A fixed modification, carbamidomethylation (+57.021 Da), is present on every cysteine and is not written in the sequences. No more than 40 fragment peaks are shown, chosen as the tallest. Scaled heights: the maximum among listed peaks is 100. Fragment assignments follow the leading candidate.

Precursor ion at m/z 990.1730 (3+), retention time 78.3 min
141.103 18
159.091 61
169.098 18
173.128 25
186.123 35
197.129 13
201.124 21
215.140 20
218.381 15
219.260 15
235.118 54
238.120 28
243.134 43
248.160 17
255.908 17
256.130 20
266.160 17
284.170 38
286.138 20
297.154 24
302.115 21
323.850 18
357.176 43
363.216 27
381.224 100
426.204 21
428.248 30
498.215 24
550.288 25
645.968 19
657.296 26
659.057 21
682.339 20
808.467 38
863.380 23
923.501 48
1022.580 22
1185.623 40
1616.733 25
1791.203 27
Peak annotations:
- y(2)+, 284.170
- y(3)+, 381.224
- y(8)+, 808.467
- y(9)+, 923.501
- y(11)+, 1185.623
- b(2)+, 243.134
- b(3)+, 357.176
- y(2)-H2O+, 266.160
- y(3)-H2O+, 363.216
- a(2)+, 215.140
- LGD internal, 286.138
Candidates:
- LENVTVLGDDVTIGDEIYVN[+0.9840]GGSILPHK 0.90
Calculated mass: 2967.5077 Da
Cleavages seen: 7 of 27
Protein: Mannose-1-phosphate guanyltransferase (MMYC01_202728, A0A175WDH5)
Protein positions: 324-351
Stretches of unproven order: L1-E2, V4-I17, Y18-V19, G21-L25, H27-K28

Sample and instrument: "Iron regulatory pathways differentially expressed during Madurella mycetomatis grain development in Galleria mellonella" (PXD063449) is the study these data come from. Sample origin: Madurella mycetomatis. Mycelia grown 7 days in iron-deplete medium, ground in liquid nitrogen, SDS lysis, FASP tryptic digest; 250 ng peptides on Dionex RSLCnano with Q Exactive, 2 h 13 min gradient, Top15 DDA; Proteome Discoverer search. Digested with trypsin. MS instrument: Q Exactive | fragmentation: HCD.